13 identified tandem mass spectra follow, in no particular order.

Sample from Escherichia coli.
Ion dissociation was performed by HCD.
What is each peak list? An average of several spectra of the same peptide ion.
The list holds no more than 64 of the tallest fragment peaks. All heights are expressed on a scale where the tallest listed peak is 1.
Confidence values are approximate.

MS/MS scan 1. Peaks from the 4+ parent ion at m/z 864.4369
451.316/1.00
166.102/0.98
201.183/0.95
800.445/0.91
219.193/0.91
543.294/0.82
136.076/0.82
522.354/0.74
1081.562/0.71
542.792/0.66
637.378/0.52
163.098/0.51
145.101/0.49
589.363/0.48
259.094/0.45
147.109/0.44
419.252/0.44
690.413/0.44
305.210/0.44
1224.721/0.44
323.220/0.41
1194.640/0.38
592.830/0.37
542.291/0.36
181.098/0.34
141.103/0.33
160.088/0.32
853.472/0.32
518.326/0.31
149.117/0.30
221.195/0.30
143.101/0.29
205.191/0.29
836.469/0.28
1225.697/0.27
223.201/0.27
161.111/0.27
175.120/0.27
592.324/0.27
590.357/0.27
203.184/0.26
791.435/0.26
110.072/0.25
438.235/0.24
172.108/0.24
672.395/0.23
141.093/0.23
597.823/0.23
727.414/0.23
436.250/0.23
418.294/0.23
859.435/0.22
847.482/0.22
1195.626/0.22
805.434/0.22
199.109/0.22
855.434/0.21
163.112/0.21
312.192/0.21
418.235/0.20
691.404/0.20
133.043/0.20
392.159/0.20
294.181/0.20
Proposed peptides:
#1 [iTRAQ8plex]-NVATYGGNIC[Carbamidomethyl]N[Deamidated]GATSADSATPTLIYDAK[iTRAQ8plex] (high, 90%)
Monoisotopic mass: 3453.7183 Da
Fragment assignments: y1 (451.32), y2 (522.35), y3 (637.38), y4 (800.45), y8 (1224.72), b1 (419.25), b2 (518.33), b3 (589.36), b4 (690.41), b5 (853.47), b8 (1081.56), b9 (1194.64), y12-NH3^2 (791.44), b4-H2O (672.40), int. PTL-H2O (294.18), int. PTL (312.19), int. YGGN (392.16), immonium C(cam) (133.04), immonium Y (136.08), whole tag (305.21), b3 isotope (590.36), b9 isotope (1195.63)

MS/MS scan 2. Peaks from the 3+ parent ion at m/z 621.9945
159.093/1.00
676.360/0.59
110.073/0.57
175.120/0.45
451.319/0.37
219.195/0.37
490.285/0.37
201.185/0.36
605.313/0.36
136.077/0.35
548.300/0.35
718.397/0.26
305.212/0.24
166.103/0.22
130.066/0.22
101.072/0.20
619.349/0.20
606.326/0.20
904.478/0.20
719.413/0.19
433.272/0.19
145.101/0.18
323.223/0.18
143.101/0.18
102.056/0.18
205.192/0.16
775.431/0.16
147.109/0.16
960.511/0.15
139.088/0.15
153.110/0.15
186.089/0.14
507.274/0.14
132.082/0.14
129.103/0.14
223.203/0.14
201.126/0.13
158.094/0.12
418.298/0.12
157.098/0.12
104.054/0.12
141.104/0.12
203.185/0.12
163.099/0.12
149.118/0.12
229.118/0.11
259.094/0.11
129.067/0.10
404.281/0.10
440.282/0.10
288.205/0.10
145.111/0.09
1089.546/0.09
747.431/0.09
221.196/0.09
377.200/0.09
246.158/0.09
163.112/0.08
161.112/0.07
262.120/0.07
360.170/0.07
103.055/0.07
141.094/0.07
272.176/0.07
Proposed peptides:
#1 [iTRAQ8plex]-QDAGVGQWIDLMAR (very high, 99%)
Monoisotopic mass: 1862.9616 Da
Fragment assignments: y1 (175.12), y2 (246.16), y3 (377.20), y4 (490.29), y5 (605.31), y6 (718.40), y7 (904.48), b1 (433.27), b2 (548.30), b4 (676.36), b5 (775.43), b7 (960.51), y1-NH3 (158.09), y3-NH3 (360.17), a5 (747.43), immonium Q (101.07), immonium M (104.05), immonium W (159.09), whole tag (305.21), y5 isotope (606.33)

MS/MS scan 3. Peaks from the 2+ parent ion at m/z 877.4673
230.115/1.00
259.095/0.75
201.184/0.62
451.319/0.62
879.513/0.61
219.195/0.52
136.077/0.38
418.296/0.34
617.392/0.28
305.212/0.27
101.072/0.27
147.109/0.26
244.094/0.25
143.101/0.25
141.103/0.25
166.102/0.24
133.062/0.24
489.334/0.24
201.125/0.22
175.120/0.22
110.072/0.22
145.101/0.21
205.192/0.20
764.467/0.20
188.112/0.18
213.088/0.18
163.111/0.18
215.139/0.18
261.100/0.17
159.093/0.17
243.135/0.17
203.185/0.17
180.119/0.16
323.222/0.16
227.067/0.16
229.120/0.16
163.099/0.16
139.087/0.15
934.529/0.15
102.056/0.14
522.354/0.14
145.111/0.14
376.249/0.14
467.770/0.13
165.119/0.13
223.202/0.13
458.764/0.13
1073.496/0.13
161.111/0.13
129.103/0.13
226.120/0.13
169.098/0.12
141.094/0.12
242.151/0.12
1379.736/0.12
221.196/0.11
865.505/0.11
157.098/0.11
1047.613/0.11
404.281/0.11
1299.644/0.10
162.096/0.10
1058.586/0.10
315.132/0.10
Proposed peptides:
#1 [iTRAQ8plex]-LAQFTSLQADLEN (high, 90%)
Monoisotopic mass: 1752.9201 Da
Fragment assignments: y1 (133.06), b1 (418.30), b2 (489.33), b3 (617.39), b4 (764.47), b5 (865.51), b10 (1379.74), y2-H2O (244.09), b6-H2O (934.53), b7-H2O (1047.61), immonium Q (101.07), immonium E (102.06), whole tag (305.21)

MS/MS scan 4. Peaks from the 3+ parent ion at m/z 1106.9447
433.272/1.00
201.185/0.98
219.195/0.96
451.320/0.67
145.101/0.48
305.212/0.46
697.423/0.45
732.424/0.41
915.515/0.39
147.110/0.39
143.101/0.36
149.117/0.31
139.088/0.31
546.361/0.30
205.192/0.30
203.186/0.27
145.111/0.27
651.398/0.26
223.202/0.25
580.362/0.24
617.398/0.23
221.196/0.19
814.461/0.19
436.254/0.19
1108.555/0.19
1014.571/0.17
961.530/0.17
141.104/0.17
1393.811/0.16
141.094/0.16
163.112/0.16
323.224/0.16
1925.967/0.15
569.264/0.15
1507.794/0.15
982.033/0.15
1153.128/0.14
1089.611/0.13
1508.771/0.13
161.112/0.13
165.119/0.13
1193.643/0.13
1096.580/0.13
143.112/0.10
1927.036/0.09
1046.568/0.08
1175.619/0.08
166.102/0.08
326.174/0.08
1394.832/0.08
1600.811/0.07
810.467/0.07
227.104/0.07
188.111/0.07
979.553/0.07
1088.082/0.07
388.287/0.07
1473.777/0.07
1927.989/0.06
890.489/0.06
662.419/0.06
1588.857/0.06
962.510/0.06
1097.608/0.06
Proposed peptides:
#1 [iTRAQ8plex]-QLADGTAK[iTRAQ8plex]PEVQDETLVTYAEK[iTRAQ8plex] (very high, 99%)
Monoisotopic mass: 3317.8123 Da
Fragment assignments: y1 (451.32), y2 (580.36), y3 (651.40), y4 (814.46), y5 (915.52), y6 (1014.57), y11 (1600.81), y14 (1925.97), b1 (433.27), b2 (546.36), b3 (617.40), b4 (732.42), b6 (890.49), b7 (961.53), b8 (1393.81), b8^2 (697.42), b10^2 (810.47), b15^2 (1096.58), b16^2 (1153.13), b15-NH3^2 (1088.08), b17-H2O^2 (1193.64), int. PEV (326.17), int. PEVQD (569.26), int. GTAK[iTRAQ8plex] (662.42), whole tag (305.21), b8 isotope (1394.83)

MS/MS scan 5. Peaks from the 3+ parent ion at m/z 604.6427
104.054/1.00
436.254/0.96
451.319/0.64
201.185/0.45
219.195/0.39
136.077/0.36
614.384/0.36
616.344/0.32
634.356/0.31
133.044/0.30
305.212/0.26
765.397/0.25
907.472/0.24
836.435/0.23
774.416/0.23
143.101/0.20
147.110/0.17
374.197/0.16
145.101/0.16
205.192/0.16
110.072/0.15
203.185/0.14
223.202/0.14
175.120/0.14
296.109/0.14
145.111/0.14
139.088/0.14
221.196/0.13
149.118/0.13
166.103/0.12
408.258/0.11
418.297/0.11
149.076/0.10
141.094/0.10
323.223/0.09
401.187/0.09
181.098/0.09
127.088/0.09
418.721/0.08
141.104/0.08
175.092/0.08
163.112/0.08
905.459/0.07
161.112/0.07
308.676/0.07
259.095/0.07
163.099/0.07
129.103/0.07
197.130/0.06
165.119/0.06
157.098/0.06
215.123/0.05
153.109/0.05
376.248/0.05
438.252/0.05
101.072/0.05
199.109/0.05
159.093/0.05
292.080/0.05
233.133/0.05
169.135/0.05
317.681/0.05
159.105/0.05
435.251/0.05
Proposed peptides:
#1 [iTRAQ8plex]-MPTMAAMC[Carbamidomethyl]YK[iTRAQ8plex] (very high, 99%)
Monoisotopic mass: 1810.9063 Da
Fragment assignments: y1 (451.32), y2 (614.38), y3 (774.42), y4 (905.46), b1 (436.25), b3 (634.36), b4 (765.40), b5 (836.44), b6 (907.47), b3-H2O (616.34), a1 (408.26), int. PT-H2O (181.10), int. PT (199.11), int. MC[Carbamidomethyl] (292.08), int. PTMA (401.19), immonium M (104.05), immonium C(cam) (133.04), immonium Y (136.08), whole tag (305.21)

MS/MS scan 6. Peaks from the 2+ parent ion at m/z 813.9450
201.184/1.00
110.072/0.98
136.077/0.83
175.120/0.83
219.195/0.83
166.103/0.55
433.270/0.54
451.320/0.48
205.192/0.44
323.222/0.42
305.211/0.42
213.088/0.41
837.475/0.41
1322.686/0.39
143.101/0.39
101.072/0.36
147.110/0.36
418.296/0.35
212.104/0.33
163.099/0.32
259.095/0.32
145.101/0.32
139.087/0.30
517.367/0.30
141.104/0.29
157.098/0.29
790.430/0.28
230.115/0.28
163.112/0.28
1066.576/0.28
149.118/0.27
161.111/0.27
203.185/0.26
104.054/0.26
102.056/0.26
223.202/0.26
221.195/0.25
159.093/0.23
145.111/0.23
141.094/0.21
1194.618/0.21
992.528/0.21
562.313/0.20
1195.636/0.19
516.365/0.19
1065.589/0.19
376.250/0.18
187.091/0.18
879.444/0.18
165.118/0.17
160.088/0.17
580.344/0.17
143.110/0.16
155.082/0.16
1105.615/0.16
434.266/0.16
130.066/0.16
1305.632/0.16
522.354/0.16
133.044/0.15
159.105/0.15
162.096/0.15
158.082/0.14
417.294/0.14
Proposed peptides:
#1 [iTRAQ8plex]-QELDLYIC[Carbamidomethyl]LR (very high, 99%)
Monoisotopic mass: 1625.8754 Da
Fragment assignments: y1 (175.12), y6 (837.48), y8 (1065.59), y9 (1194.62), b1 (433.27), b2 (562.31), b4 (790.43), b6 (1066.58), b8-NH3 (1322.69), immonium Q (101.07), immonium E (102.06), immonium C(cam) (133.04), immonium Y (136.08), whole tag (305.21), b1 isotope (434.27), y9 isotope (1195.64)

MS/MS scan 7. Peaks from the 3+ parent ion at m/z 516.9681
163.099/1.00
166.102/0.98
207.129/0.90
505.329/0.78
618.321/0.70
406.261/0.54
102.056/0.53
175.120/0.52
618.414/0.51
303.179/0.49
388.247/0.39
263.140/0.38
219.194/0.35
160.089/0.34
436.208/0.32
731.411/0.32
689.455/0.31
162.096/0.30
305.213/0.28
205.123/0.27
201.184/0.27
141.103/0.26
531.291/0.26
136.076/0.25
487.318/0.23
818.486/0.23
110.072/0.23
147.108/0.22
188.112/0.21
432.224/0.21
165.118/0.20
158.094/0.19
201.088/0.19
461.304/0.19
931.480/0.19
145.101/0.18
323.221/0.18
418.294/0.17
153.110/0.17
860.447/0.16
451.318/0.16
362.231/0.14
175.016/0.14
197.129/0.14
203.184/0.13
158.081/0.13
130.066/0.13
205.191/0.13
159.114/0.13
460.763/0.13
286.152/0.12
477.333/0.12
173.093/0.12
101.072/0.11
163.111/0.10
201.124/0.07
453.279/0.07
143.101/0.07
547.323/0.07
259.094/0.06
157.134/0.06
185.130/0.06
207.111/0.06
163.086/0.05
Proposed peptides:
#1 [iTRAQ8plex]-TVLAELSVEQR (very high, 99%)
Monoisotopic mass: 1547.8826 Da
Fragment assignments: y1 (175.12), y2 (303.18), y3 (432.22), y4 (531.29), y5 (618.32), y6 (731.41), y7 (860.45), y8 (931.48), b1 (406.26), b2 (505.33), b3 (618.41), b4 (689.46), b5 (818.49), y1-NH3 (158.09), y2-NH3 (286.15), b2-H2O (487.32), a2 (477.33), immonium Q (101.07), immonium E (102.06), whole tag (305.21)

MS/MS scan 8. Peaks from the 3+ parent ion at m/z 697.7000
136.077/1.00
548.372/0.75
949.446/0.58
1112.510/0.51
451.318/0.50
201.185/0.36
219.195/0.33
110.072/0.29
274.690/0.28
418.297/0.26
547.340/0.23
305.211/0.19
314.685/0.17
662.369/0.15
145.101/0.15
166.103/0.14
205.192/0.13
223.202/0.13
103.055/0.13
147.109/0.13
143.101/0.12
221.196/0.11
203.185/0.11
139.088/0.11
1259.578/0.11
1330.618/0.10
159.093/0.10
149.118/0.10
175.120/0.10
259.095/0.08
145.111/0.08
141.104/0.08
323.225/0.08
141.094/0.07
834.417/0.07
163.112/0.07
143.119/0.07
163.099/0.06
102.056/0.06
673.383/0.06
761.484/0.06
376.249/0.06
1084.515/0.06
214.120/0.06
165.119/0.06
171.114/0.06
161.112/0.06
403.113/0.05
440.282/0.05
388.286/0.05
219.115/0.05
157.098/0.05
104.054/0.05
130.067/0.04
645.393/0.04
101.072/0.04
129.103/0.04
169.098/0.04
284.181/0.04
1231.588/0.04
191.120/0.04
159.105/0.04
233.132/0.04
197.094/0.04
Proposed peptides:
#1 [iTRAQ8plex]-LEN[Deamidated]GDDYFAVNPK[iTRAQ8plex] (very high, 99%)
Monoisotopic mass: 2090.0782 Da
Fragment assignments: y1 (451.32), y2 (548.37), y2^2 (274.69), y4 (761.48), b1 (418.30), b2 (547.34), b3 (662.37), b5 (834.42), b6 (949.45), b7 (1112.51), b8 (1259.58), b9 (1330.62), y3-NH3 (645.39), a7 (1084.52), a8 (1231.59), int. AV-CO (143.12), int. AV (171.11), int. FA-CO (191.12), int. VN (214.12), int. FA (219.12), int. N[Deamidated]GDD (403.11), immonium E (102.06), immonium Y (136.08), whole tag (305.21)

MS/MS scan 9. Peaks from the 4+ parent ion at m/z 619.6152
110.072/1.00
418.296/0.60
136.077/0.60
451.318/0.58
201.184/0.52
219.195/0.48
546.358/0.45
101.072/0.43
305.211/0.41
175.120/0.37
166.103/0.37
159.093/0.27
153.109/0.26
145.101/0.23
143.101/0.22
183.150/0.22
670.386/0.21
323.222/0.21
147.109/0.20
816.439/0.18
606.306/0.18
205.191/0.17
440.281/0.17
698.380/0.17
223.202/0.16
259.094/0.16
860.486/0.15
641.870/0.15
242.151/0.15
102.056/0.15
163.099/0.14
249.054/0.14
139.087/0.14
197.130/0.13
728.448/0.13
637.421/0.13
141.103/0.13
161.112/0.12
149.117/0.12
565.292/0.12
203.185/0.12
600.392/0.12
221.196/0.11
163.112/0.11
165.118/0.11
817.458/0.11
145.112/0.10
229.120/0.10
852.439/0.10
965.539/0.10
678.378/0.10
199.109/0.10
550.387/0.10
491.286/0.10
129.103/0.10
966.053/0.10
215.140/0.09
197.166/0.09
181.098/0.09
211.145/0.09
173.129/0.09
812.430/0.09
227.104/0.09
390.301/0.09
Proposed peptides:
#1 [iTRAQ8plex]-LQPLSDEDK[iTRAQ8plex]LQALQLR (high, 90%)
Monoisotopic mass: 2474.4318 Da
Fragment assignments: y1 (175.12), y5 (600.39), y6 (728.45), y8^2 (637.42), y12^2 (860.49), b1 (418.30), b2 (546.36), a1 (390.30), immonium Q (101.07), immonium E (102.06), whole tag (305.21)

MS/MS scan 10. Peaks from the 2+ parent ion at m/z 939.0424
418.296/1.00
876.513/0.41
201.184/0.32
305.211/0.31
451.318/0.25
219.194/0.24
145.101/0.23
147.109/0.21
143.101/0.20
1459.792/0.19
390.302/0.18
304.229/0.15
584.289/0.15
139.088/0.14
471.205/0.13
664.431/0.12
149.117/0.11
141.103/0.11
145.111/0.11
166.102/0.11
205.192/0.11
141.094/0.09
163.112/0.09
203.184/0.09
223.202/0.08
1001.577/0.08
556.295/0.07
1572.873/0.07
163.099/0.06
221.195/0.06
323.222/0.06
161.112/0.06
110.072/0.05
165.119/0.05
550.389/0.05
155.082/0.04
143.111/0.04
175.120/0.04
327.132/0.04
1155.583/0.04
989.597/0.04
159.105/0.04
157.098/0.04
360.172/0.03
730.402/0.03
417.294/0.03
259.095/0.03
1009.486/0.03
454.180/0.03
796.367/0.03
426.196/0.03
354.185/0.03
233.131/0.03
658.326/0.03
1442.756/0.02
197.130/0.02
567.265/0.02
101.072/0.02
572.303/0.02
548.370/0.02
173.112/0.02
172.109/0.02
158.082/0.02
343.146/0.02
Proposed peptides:
#1 [iTRAQ8plex]-LPGMGQIPDNVK[iTRAQ8plex] (very high, 99%)
Monoisotopic mass: 1876.0702 Da
Fragment assignments: y1 (451.32), y2 (550.39), y3 (664.43), y5 (876.51), y6 (989.60), y11 (1459.79), y11^2 (730.40), b1 (418.30), b7 (1001.58), y11-NH3 (1442.76), a1 (390.30), int. PDN (327.13), int. PGMG (343.15), int. PDNV (426.20), int. PGMGQ (471.21), int. PGMGQI (584.29), immonium Q (101.07), whole tag (305.21)

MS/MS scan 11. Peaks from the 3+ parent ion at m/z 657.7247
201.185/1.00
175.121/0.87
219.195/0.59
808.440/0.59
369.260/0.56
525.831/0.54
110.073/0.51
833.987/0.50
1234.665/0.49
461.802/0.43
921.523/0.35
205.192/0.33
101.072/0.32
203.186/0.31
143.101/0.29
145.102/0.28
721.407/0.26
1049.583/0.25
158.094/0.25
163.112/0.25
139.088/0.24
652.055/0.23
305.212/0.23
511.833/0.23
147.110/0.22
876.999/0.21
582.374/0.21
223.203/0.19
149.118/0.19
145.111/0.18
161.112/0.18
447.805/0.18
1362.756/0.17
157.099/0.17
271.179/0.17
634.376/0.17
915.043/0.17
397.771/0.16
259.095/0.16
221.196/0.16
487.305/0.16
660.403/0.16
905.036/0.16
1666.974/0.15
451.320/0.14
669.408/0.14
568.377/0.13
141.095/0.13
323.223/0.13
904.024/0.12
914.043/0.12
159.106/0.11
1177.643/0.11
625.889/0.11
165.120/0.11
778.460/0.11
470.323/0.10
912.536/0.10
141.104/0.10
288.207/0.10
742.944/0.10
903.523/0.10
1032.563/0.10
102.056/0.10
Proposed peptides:
#1 [iTRAQ8plex]-K[iTRAQ8plex]GQQLSSFAQLR (very high, 99%)
Monoisotopic mass: 1970.1523 Da
Fragment assignments: y1 (175.12), y2 (288.21), y4 (487.31), y5 (634.38), y6 (721.41), y7 (808.44), y8 (921.52), y9 (1049.58), y10 (1177.64), y11 (1234.67), b1^2 (369.26), b2^2 (397.77), b3^2 (461.80), b4^2 (525.83), b5^2 (582.37), b6^2 (625.89), b7^2 (669.41), b8^2 (742.94), b9^2 (778.46), y1-NH3 (158.09), y2-NH3 (271.18), y8-H2O (903.52), y9-NH3 (1032.56), b7-H2O^2 (660.40), b10-NH3 (1666.97), b10-NH3^2 (833.99), precursor-NH3^3 (652.06), immonium Q (101.07), whole tag (305.21)

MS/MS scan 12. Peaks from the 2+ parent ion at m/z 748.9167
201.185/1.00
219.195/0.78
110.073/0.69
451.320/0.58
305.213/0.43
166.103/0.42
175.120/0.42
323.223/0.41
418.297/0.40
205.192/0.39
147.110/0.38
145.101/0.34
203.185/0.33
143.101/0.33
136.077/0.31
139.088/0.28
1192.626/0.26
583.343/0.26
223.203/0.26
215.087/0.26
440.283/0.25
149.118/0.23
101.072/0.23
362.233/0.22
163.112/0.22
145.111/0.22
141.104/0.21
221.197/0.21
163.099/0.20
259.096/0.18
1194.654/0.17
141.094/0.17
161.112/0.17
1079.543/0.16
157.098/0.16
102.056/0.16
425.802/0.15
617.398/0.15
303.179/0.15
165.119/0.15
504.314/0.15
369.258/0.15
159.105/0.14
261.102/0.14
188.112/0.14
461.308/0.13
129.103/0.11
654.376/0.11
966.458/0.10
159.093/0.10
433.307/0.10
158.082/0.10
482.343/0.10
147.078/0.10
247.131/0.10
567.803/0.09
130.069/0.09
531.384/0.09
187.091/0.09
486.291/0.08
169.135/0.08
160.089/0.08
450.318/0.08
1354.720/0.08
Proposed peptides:
#1 [iTRAQ8plex]-LLLEEYEQR (high, 90%)
Monoisotopic mass: 1495.8189 Da
Fragment assignments: y1 (175.12), y2 (303.18), y7 (966.46), y8 (1079.54), b1 (418.30), b2 (531.38), b7 (1194.65), immonium Q (101.07), immonium E (102.06), immonium Y (136.08), whole tag (305.21)

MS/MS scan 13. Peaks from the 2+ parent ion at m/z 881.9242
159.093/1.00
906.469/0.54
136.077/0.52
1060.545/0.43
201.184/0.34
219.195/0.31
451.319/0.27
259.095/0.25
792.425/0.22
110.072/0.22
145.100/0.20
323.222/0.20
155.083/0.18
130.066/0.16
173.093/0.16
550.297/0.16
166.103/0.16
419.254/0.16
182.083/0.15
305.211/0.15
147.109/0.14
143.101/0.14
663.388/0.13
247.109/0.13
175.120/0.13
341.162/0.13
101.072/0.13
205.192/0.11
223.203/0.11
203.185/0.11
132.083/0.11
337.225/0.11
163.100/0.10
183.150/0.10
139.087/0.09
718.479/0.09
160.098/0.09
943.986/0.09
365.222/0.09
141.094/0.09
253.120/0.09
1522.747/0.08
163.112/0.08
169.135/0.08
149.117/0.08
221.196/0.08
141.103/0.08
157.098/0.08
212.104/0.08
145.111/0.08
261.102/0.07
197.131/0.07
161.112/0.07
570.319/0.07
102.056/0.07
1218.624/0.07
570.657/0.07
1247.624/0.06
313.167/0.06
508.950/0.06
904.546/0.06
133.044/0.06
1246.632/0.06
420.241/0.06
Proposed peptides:
#1 [iTRAQ8plex]-NMLENPGWYTAY (very high, 99%)
Monoisotopic mass: 1761.8339 Da
Fragment assignments: y1 (182.08), y2 (253.12), b1 (419.25), b2 (550.30), b3 (663.39), b4 (792.43), b5 (906.47), b7 (1060.55), b8 (1246.63), a8 (1218.62), int. PGW (341.16), immonium E (102.06), immonium Y (136.08), immonium W (159.09), whole tag (305.21), immonium W isotope (160.10), b8 isotope (1247.62)